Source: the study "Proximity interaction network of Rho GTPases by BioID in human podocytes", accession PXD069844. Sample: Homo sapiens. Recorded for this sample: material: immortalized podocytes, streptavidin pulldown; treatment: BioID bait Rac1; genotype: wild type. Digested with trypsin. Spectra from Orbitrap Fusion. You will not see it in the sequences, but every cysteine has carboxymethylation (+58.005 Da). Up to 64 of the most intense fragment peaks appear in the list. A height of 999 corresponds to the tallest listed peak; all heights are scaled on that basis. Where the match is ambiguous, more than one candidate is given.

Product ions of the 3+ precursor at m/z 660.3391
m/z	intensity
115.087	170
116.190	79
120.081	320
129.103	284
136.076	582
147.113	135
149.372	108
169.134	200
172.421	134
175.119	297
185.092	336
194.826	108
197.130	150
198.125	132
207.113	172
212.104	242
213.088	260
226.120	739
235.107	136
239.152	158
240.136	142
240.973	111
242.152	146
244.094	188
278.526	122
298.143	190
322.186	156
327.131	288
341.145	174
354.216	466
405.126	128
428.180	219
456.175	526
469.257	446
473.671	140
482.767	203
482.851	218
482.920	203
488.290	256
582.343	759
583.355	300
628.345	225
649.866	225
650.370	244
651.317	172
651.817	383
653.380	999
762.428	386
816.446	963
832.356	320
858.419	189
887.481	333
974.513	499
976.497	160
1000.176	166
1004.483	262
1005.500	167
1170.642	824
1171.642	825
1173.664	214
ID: DPNEPQKPVSAYALFFR
ID confidence: high, 99%
PTMs: none
Precursor mass error: +0.3 ppm
Explained intensity: 69%
Cleavages seen: 13 of 16
Peak labels: 175.119: y1 +R, 322.186: y2 +F, 469.257: y3 +F, 582.343: y4 +L, 653.380: y5 +A, 816.446: y6 +Y, 887.481: y7 +A, 974.513: y8 +S, 1170.642: y10 +PV, 649.866: y11²⁺ +K, 762.428: y13²⁺ +PQ, 213.088: b2 +DP, 327.131: b3 +N, 456.175: b4 +E, 1005.500: b9, 185.092: a2, 428.180: a4, 169.134: int. PV-CO, 197.130: int. PV, 198.125: int. PQ-CO, 207.113: int. AY-CO, 212.104: int. PN, 226.120: int. PQ, 235.107: int. AY, 244.094: int. NE, 341.145: int. PNE, 354.216: int. PQK, 120.081: imm F, 136.076: imm Y, 650.370: y11²⁺ isotope, 1171.642: y10 isotope